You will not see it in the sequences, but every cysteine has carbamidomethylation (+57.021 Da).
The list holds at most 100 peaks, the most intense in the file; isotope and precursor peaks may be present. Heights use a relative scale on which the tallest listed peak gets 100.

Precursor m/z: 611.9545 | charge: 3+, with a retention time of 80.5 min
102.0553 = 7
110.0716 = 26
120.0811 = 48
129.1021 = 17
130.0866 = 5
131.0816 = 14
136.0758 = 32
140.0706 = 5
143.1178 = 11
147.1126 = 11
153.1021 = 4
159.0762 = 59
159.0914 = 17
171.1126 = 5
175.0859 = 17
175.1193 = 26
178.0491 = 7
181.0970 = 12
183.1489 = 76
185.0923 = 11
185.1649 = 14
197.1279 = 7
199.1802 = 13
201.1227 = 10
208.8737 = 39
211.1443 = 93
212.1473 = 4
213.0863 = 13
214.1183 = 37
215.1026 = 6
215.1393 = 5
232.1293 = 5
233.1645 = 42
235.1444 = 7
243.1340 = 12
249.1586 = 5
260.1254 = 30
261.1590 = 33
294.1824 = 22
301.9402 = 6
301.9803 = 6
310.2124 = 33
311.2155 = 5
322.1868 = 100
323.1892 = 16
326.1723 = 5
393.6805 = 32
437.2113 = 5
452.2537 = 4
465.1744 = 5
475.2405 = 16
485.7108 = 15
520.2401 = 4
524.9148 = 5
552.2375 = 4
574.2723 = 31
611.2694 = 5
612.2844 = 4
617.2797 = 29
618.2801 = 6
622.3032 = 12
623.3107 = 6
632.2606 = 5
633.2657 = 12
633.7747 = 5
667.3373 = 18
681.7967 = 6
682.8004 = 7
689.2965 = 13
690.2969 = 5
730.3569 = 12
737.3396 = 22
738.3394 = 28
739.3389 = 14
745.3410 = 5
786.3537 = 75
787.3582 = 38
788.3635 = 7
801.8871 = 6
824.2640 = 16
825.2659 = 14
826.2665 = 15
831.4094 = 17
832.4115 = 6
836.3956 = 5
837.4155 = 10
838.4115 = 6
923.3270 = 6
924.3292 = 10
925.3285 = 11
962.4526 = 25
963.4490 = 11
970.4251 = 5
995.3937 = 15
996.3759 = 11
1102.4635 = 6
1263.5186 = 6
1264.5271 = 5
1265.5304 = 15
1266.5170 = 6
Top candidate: TGTPLVYGGW[+15.9949]PDHDFR - likely, 70%
Precursor neutral mass: 1832.842 Da
Peak identities:
175.1193 y1
322.1868 y2
437.2113 y3
574.2723 y4
689.2965 y5
786.3537 y6
393.6805 y6(2+)
1102.4635 y9
1265.5304 y10
633.2657 y10(2+)
682.8004 y11(2+)
159.0762 b2
260.1254 b3
970.4251 y7-H2O
485.7108 y7-H2O(2+)
452.2537 b5-H2O
131.0816 a2
232.1293 a3
310.2124 int(PLV)
465.1744 int(PDHD)
110.0716 immonium H
120.0811 immonium F
136.0758 immonium Y
159.0914 immonium W
311.2155 int(PLV) isotope
323.1892 y2 isotope
690.2969 y5 isotope
787.3582 y6 isotope
788.3635 y6 2nd isotope

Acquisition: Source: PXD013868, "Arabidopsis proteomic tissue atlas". The sample material stems from Arabidopsis thaliana. Atlas of the proteome and phosphoproteome of 30 tissues of Arabidopsis thaliana Col-0, with protein complex profiling by size-exclusion chromatography in leaf, flower and root, and a seed protein chase experiment with cycloheximide or MG132 over 8 to 24 h. Each sample was deeply fractionated offline, so runs are fractions of samples. Conditions of this sample: strain: Columbia-0; genotype: wild type. The digesting enzyme was trypsin. Instrument used: Q Exactive HF. Fragmentation used: HCD.